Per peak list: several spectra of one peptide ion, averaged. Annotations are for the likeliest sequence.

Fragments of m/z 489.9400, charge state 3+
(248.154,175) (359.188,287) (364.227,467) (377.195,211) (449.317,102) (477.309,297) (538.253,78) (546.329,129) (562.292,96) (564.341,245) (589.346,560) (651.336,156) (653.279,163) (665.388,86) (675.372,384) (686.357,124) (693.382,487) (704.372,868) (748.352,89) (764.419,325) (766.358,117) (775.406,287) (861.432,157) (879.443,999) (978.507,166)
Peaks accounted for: y(2) +TK = 248.154, y(3) +E = 377.195, y(5) +VL = 589.346, y(6) +D = 704.372, y(7) +A = 775.406, b(3) +ILH = 364.227, b(4) +I = 477.309, b(5) +S = 564.341, b(6) +E = 693.382, b(7) +A = 764.419, b(8) +D = 879.443, b(9) +V = 978.507, y(3)-H2O = 359.188, y(6)-H2O = 686.357, b(5)-H2O = 546.329, b(6)-H2O = 675.372, b(8)-H2O = 861.432, a(4) = 449.317, a(6) = 665.388
Shortlist:
1) ILHISEADVLETK, 99%
Mods: none
Bond coverage: 9 of 12
Stretches of unproven order: I1-H3, T12-K13

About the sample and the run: The sample originates from Zea mays. The fragments were produced by CID.